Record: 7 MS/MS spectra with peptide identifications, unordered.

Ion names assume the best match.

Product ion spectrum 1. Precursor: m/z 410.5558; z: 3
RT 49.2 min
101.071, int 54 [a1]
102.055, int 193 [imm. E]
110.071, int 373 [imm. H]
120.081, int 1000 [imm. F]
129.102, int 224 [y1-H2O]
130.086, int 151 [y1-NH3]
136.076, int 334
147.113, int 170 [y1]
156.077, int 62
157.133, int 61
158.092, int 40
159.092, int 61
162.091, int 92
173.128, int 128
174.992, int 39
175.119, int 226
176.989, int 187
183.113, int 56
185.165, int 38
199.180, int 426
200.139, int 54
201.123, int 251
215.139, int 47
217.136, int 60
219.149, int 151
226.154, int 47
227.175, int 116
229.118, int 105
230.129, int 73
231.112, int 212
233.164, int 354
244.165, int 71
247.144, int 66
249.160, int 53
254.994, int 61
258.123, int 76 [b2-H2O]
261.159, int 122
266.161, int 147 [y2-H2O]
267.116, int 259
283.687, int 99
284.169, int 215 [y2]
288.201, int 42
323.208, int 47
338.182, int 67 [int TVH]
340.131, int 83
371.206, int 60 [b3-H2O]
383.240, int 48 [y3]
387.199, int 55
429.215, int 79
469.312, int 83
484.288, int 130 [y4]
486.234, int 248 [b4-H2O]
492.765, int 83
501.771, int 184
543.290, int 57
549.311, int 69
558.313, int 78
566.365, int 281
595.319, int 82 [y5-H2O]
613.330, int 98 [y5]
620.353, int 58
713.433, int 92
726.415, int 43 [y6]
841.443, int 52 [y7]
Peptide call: QFLDLETVHK
Probability: 0.99

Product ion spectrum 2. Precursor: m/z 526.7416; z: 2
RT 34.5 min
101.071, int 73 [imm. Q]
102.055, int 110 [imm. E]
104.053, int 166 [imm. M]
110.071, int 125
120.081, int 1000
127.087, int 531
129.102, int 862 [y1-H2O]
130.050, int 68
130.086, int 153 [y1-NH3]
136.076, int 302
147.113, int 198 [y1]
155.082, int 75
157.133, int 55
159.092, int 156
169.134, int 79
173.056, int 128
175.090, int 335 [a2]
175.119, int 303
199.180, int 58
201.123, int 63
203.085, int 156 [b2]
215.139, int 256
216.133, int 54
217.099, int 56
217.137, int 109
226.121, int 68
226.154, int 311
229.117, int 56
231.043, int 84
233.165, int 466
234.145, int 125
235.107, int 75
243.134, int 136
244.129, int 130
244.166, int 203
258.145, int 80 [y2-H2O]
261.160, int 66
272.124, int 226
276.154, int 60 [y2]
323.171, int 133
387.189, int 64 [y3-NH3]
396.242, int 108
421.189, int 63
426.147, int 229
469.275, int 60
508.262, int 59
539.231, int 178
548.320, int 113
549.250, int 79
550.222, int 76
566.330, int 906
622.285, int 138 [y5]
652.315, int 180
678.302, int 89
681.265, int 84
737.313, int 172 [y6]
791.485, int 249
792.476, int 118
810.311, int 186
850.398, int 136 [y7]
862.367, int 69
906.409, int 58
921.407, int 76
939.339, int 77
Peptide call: AMLDSMQEK
Probability: 0.90

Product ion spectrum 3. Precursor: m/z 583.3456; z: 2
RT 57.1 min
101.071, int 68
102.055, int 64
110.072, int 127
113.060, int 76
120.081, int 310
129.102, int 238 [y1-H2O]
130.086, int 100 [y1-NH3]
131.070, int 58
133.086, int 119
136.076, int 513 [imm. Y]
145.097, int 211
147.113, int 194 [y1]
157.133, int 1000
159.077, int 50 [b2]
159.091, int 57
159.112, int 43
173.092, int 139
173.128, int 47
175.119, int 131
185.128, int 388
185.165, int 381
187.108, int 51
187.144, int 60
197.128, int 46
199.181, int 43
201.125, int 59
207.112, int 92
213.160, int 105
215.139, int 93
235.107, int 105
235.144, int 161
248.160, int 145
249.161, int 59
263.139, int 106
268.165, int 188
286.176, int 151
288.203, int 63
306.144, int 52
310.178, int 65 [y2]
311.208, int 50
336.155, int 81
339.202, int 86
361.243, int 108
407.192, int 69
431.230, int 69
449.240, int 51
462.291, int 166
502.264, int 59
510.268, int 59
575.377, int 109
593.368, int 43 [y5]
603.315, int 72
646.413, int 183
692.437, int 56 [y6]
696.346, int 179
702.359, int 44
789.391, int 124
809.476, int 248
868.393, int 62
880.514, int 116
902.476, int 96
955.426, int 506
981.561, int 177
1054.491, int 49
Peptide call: TGTTIVGIIYK
Probability: 0.90

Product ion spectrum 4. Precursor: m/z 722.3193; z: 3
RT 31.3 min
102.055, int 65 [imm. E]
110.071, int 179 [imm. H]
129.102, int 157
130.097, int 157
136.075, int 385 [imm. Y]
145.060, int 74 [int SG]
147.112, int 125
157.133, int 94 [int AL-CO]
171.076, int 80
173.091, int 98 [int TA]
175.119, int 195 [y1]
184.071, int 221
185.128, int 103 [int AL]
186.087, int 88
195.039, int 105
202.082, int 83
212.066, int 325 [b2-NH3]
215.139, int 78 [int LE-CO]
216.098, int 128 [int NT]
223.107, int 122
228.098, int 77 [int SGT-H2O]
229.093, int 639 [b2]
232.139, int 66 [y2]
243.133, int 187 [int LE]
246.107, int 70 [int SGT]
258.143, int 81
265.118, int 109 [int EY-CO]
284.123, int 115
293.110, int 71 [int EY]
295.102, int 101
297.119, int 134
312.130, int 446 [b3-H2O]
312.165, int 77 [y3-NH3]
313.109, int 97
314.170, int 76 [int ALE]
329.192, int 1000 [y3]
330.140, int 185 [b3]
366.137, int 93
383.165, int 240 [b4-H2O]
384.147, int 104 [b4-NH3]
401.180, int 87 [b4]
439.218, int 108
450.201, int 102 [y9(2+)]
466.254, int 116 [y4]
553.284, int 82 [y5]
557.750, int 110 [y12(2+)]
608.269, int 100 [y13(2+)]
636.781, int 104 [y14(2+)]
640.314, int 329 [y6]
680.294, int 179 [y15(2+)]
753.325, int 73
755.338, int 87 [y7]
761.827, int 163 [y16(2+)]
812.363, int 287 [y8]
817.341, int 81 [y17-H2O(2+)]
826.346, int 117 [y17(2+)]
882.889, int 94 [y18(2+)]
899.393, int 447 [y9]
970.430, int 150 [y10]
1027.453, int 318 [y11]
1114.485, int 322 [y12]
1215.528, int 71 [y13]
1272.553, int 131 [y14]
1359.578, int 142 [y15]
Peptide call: NNTALEYSGTSGASGDSSHPGR
Probability: 0.99

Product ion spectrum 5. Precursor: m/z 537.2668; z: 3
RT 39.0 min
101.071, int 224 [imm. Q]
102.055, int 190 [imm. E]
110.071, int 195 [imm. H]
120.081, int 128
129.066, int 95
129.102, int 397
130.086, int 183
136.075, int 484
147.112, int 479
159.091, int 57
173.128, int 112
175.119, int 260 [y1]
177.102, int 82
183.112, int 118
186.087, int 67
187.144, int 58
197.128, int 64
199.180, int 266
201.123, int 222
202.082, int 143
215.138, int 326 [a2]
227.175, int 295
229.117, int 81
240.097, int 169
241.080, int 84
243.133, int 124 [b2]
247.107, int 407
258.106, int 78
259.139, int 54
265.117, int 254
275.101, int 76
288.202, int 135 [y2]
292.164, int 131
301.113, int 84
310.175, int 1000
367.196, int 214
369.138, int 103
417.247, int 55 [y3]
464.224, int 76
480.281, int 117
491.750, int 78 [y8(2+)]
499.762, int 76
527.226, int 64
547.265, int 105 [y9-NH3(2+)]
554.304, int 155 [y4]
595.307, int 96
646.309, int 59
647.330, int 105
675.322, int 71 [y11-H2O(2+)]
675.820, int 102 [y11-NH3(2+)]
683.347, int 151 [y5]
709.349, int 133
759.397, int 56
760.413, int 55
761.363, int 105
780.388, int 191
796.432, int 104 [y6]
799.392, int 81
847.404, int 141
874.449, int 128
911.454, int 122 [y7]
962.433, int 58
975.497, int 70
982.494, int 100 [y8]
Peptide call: LEQEQADIEHEIR
Probability: 0.99

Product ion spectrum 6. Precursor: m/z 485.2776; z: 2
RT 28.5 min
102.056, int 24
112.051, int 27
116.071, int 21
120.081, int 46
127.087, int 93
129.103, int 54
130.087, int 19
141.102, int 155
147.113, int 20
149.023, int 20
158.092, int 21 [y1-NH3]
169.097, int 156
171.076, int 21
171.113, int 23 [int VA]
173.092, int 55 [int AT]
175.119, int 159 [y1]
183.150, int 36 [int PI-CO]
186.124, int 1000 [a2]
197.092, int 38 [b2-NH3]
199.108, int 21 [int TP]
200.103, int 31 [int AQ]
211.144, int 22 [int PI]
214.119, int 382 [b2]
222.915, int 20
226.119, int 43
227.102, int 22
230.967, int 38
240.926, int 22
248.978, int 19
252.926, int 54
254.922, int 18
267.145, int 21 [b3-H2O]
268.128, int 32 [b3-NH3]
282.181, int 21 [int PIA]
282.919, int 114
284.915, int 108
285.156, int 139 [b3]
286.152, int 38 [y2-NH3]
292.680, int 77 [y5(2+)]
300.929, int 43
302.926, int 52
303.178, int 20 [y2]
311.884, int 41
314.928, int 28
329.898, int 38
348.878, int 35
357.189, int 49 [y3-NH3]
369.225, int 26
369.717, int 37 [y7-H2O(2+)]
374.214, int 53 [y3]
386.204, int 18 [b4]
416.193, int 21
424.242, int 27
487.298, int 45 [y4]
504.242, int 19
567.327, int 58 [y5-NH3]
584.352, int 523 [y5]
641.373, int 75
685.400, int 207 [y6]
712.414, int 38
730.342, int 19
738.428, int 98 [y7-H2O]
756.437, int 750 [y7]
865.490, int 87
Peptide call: NVATPIAQR
Probability: 0.99

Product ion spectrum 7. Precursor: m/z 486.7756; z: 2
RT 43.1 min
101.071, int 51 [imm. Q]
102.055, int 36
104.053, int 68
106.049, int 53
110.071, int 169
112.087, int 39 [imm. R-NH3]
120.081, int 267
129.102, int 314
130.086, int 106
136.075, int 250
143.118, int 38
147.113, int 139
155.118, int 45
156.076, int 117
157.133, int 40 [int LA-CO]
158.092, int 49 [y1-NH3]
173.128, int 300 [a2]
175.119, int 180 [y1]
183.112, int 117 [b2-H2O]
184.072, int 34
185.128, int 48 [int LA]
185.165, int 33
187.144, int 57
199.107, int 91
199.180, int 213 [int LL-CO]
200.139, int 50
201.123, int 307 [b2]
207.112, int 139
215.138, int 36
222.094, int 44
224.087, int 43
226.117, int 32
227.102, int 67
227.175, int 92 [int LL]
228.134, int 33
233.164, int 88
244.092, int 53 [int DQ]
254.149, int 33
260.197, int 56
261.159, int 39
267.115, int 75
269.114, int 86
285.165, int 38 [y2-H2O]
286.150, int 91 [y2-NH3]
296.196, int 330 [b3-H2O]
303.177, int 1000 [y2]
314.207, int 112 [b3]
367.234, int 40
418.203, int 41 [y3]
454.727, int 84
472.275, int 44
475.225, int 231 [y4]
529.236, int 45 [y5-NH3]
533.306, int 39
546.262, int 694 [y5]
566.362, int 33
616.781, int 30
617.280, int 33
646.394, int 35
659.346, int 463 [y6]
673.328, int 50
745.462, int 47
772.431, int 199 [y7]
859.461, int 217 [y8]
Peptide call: LSLLAGDQR
Probability: 0.99

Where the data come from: The biological source of the sample is Drosophila melanogaster. The enzyme used for digestion was trypsin. Acquired on Q Exactive with HCD.